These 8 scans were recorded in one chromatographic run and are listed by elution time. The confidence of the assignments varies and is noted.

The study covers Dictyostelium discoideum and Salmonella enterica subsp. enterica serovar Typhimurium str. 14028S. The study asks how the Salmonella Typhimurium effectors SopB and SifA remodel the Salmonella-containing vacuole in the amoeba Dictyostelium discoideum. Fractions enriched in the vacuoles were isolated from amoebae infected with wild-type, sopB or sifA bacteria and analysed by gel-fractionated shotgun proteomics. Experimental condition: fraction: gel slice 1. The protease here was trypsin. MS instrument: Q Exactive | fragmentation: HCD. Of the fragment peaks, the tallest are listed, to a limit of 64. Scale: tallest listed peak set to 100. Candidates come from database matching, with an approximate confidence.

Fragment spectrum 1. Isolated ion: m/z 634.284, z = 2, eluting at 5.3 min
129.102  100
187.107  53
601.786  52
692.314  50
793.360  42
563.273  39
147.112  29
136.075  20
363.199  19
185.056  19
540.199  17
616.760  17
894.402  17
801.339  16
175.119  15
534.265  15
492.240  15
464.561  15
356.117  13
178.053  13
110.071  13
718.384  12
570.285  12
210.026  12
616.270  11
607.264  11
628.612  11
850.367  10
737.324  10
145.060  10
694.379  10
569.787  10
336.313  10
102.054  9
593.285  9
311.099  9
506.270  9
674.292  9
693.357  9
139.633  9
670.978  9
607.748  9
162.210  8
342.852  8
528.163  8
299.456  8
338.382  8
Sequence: SNGNTTEAESTR as its M+1 isotope (98%)
PTMs: none; Calculated mass: 1265.5484 Da; Cleavages seen: 7 of 11; Species: Dictyostelium discoideum; Neutral mass: 1266.553 Da (M+1 peak); Order not fixed by the main ion series: S1-N4, S10-T11
Peak assignments: immonium E 102.054 | y1 175.119 | b2-NH3 185.056 | b4-NH3 356.117 | y3 363.199 | y4 492.240 | y5 563.273 | y6-H2O 674.292 | y6 692.314 | y7 793.360 | y8 894.402

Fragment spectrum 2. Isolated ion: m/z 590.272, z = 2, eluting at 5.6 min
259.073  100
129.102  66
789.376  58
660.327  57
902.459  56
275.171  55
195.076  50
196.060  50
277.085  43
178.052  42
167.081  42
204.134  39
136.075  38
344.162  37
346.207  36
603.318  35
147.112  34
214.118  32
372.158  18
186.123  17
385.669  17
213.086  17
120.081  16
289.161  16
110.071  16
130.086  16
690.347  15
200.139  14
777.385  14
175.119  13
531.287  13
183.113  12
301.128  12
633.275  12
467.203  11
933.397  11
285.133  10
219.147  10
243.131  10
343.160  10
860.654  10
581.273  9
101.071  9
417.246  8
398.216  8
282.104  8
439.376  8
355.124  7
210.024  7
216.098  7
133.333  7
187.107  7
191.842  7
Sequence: EM[Oxidation]LEENAAAGK as its M+1 isotope (99%)
PTMs: oxidation on M2; Calculated mass: 1177.5285 Da; Cleavages seen: 9 of 10; Species: Dictyostelium discoideum; Neutral mass: 1178.529 Da (M+1 peak); Order not fixed by the main ion series: E1-M2
Peak assignments: y1-H2O 129.102 | y1-NH3 130.086 | y1 147.112 | y2-H2O 186.123 | y2-NH3 187.107 | y2 204.134 | b2-CH4SO 213.086 | int(AAA) 214.118 | int(LE) 243.131 | b2-H2O 259.073 | y3 275.171 | b2 277.085 | y4 346.207 | b3-H2O 372.158 | y5 417.246 | y6 531.287 | y7 660.327 | y8 789.376 | y9 902.459

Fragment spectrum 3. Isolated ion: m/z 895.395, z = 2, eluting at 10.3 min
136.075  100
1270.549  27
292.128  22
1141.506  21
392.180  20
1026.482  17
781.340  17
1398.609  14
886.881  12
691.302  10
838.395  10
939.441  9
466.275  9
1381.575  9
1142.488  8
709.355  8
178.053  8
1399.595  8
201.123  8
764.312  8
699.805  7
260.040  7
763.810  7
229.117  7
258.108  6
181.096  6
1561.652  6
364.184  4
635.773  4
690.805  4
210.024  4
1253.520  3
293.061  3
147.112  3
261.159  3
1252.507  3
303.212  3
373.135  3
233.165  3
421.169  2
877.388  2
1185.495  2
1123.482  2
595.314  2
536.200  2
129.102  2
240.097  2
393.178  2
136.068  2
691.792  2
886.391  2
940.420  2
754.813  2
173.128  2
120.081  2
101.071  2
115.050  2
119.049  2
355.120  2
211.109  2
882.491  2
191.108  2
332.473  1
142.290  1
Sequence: [Formyl]-SIYQEDSTENEYRK (65%); S[Formyl]IYQEDSTENEYRK (20%)
The doubt is over which residue is modified.
Species: Dictyostelium discoideum; Neutral mass: 1788.775 Da
Peak assignments (first sequence): immonium Q 101.071 | y1-H2O 129.102 | immonium Y 136.075 | y1 147.112 | a2 201.123 | b2-H2O 211.109 | b2 229.117 | int(QE-H2O) 240.097 | int(QE) 258.108 | int(YQ) 292.128 | y2 303.212 | int(QED-H2O) 355.120 | a3 364.184 | int(QED) 373.135 | b3 392.180 | int(YQE) 421.169 | y3 466.275 | int(YQED) 536.200 | y4 595.314 | y10²⁺ 635.773 | y11-H2O²⁺ 690.805 | y11-NH3²⁺ 691.302 | y11²⁺ 699.805 | y5 709.355 | b6 764.312 | y12²⁺ 781.340 | y6 838.395 | precursor-H2O²⁺ 886.391 | precursor-NH3²⁺ 886.881 | y7 939.441 | y8 1026.482 | y9-H2O 1123.482 | y9 1141.506 | y10-NH3 1253.520 | y10 1270.549 | y11-NH3 1381.575 | y11 1398.609 | y12 1561.652

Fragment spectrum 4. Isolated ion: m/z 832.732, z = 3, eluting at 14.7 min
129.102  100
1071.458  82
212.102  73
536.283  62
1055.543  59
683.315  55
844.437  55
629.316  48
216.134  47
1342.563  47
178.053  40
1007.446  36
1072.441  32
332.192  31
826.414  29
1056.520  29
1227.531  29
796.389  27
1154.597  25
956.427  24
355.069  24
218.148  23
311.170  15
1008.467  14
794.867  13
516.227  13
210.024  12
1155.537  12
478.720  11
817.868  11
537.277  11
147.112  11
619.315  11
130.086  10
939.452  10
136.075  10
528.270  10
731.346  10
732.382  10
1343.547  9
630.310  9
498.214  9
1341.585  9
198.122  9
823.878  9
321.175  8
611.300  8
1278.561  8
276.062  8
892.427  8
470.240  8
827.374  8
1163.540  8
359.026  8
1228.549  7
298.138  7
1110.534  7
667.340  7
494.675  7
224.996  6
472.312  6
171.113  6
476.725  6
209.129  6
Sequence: SKPTTSELPNVN[Deamidated]GVDC[Carbamidomethyl]IM[Oxidation]GFNAK (80%); SKPTTSELPNVNGVDC[Carbamidomethyl]IM[Oxidation]GFNAK as its M+1 isotope (5%)
Either deamidation, or the instrument picked a heavier isotope.
Species: Dictyostelium discoideum; Neutral mass: 2495.174 Da
Peak assignments (first sequence): y1-H2O 129.102 | y1-NH3 130.086 | y1 147.112 | b2-H2O 198.122 | int(PN) 212.102 | b2 216.134 | y2 218.148 | int(DC[Carbamidomethyl]) 276.062 | int(PNV) 311.170 | y3 332.192 | y8²⁺ 478.720 | int(PTTSE) 516.227 | b10²⁺ 528.270 | y5 536.283 | y6-CH4SO 619.315 | y6 683.315 | b7 731.346 | y7 796.389 | y15-H2O²⁺ 817.868 | b8 844.437 | y8-CH4SO 892.427 | y8 956.427 | b10 1055.543 | y9 1071.458 | b11 1154.597 | y11-CH4SO 1163.540 | y11 1227.531 | y12 1342.563

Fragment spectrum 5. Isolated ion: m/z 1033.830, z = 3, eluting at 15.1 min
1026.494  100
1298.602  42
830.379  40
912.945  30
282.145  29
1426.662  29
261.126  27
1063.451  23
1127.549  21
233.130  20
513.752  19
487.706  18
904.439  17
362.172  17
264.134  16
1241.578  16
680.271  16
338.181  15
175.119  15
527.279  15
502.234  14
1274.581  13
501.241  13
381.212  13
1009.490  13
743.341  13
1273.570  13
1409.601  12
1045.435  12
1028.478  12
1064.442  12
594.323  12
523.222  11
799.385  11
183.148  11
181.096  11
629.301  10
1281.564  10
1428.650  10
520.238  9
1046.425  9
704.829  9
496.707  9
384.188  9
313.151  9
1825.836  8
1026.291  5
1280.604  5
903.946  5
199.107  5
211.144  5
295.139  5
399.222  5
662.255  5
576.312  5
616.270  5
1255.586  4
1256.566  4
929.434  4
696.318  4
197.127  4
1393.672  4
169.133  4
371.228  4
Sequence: M[Oxidation]ITSAC[Carbamidomethyl]PNTAPIPTTVQGNTPVSNQYYR as its M+2 isotope (99%)
PTMs: oxidation on M1 and carbamidomethylation on C6; Calculated mass: 3096.4645 Da; Cleavages seen: 18 of 27; Species: Dictyostelium discoideum; Neutral mass: 3098.468 Da (M+2 peak); Order not fixed by the main ion series: M1-I2, S4-A5, P7-A10, P11-I12, P13-V16
Peak assignments: y1 175.119 | int(PT-H2O) 181.096 | int(PI-CO) 183.148 | b2-CH4SO 197.127 | int(PT) 199.107 | int(PI) 211.144 | a2 233.130 | b2 261.126 | int(PNT-H2O) 295.139 | int(PNT) 313.151 | y2 338.181 | b3 362.172 | int(PNTA) 384.188 | int(PTTV) 399.222 | y3 501.241 | b5-H2O 502.234 | y8²⁺ 513.752 | b5 520.238 | int(PTTVQ) 527.279 | int(PNTAPI) 594.323 | b6-CH4SO 616.270 | y4 629.301 | b6-H2O 662.255 | b6 680.271 | y12-H2O²⁺ 704.829 | y5 743.341 | y6 830.379 | y16-H2O²⁺ 903.946 | y16-NH3²⁺ 904.439 | y16²⁺ 912.945 | y7 929.434 | y18-NH3²⁺ 1009.490 | y8 1026.494 | b10-H2O 1045.435 | b10-NH3 1046.425 | b10 1063.451 | y9 1127.549 | y10 1241.578 | b12-H2O 1255.586 | b12-NH3 1256.566 | b12 1273.570 | b12 isotope 1274.581 | y11-H2O 1280.604 | y11-NH3 1281.564 | y11 1298.602 | y12 1426.662

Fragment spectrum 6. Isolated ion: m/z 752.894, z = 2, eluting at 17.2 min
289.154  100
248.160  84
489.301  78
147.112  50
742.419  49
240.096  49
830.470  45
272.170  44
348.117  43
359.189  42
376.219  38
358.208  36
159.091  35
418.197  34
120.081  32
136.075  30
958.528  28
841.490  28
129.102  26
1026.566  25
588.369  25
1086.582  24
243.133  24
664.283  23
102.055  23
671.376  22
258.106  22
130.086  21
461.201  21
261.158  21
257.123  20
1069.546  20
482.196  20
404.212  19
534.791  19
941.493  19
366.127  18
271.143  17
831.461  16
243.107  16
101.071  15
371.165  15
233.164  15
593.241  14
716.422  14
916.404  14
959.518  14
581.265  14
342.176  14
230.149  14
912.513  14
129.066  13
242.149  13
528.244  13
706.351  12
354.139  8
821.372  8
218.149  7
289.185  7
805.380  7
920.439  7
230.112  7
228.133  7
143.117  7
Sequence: [Formyl]-SYSLNAVAGQTIPR (75%); S[Formyl]YSLNAVAGQTIPR (5%); SYS[Formyl]LNAVAGQTIPR (5%)
The doubt is over which residue is modified.
Species: Dictyostelium discoideum; Neutral mass: 1503.773 Da
Peak assignments (first sequence): immonium Q 101.071 | immonium Y 136.075 | int(VAG) 228.133 | int(AVA) 242.149 | int(AGQ) 257.123 | y2 272.170 | b3-H2O 348.117 | b3 366.127 | b4-H2O 461.201 | b6 664.283 | y6 671.376 | y7 742.419 | y8 841.490 | y9 912.513 | y10 1026.566

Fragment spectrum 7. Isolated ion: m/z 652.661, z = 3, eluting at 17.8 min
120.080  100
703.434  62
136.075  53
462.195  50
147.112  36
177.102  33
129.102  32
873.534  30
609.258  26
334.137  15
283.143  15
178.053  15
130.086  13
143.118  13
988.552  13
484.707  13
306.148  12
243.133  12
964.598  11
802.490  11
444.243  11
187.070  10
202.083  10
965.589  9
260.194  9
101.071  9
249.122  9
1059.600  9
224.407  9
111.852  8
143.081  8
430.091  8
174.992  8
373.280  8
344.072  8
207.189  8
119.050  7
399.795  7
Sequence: [Carbamidomethyl]-FEQFSSNADAVTTQILK (60%); FE[Carbamidomethyl]QFSSNADAVTTQILK (10%)
The doubt is over which residue is modified.
Neutral mass: 1954.961 Da
Peak assignments (first sequence): immonium Q 101.071 | immonium F 120.080 | y1-H2O 129.102 | y1-NH3 130.086 | y1 147.112 | a1 177.102 | int(AD) 187.070 | int(SN) 202.083 | y2 260.194 | a2 306.148 | b2 334.137 | y3 373.280 | int(TTQI) 444.243 | b3 462.195 | b4 609.258 | y6 703.434 | y7 802.490 | y8 873.534 | y9 988.552 | y10 1059.600

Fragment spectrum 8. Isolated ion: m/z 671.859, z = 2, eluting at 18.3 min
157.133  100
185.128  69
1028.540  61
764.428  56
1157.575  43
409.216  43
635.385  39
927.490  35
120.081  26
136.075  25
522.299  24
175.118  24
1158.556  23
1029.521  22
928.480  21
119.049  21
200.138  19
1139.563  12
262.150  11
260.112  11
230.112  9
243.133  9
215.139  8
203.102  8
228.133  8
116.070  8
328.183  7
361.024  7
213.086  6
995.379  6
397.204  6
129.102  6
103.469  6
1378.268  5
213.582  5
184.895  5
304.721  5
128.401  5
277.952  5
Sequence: ALETYELIFSR as its M+1 isotope (99%)
PTMs: none; Calculated mass: 1340.6976 Da; Cleavages seen: 9 of 10; Species: Dictyostelium discoideum; Neutral mass: 1341.703 Da (M+1 peak); Order not fixed by the main ion series: A1-L2
Peak assignments: immonium F 120.081 | immonium Y 136.075 | a2 157.133 | y1 175.118 | b2 185.128 | int(LE-CO) 215.139 | int(LE) 243.133 | y2 262.150 | b4-H2O 397.204 | y3 409.216 | y4 522.299 | y5 635.385 | y6 764.428 | y7 927.490 | y8 1028.540 | y9-H2O 1139.563 | y9 1157.575